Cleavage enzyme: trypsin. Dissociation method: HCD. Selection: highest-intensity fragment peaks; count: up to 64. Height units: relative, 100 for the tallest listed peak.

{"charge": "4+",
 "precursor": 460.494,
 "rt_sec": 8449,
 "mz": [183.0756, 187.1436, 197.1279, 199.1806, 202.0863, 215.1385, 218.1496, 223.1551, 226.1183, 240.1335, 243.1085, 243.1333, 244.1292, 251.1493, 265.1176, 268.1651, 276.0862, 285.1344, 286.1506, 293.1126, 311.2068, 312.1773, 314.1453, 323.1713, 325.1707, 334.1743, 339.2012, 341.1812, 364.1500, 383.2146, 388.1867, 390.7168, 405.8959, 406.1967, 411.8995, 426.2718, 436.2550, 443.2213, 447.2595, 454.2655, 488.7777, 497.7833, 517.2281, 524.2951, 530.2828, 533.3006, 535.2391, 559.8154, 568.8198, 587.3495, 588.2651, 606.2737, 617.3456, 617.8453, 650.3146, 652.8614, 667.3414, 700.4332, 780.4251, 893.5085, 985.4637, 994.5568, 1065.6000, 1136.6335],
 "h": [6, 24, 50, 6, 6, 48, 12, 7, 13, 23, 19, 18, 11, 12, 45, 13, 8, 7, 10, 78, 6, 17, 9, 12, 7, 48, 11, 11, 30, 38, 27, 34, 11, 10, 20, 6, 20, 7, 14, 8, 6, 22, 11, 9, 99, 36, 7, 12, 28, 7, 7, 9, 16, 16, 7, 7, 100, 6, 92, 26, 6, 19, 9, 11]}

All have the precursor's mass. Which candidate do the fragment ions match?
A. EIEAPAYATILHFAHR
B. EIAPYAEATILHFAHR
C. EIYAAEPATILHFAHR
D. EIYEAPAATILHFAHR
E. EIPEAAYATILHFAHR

EIYEAPAATILHFAHR, candidate D.

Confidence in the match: 0.99
Annotation: y2 312.18, y3 383.21, y4 530.28, y5 667.34, y5²⁺ 334.17, y6 780.43, y6²⁺ 390.72, y7 893.51, y7²⁺ 447.26, y8 994.56, y8²⁺ 497.78, y9 1065.60, y9²⁺ 533.30, y10 1136.63, y10²⁺ 568.82, y11²⁺ 617.35, y11³⁺ 411.90, y12²⁺ 652.86, b2 243.13, b3 406.20, b4 535.24, b5 606.27, y5-NH3 650.31, y8-H2O²⁺ 488.78, y9-H2O²⁺ 524.30, y10-H2O²⁺ 559.82, b3-H2O 388.19, b4-H2O 517.23, b5-H2O 588.27, a2 215.14, int LH-CO 223.16, int AAT-H2O 226.12, int APA 240.13, int AAT 244.13, int LH 251.15, int YE-CO 265.12, int HF 285.13, int YE 293.11, int PAAT 341.18, int YEA 364.15, int PAATI 454.27, y11²⁺ 13C 617.85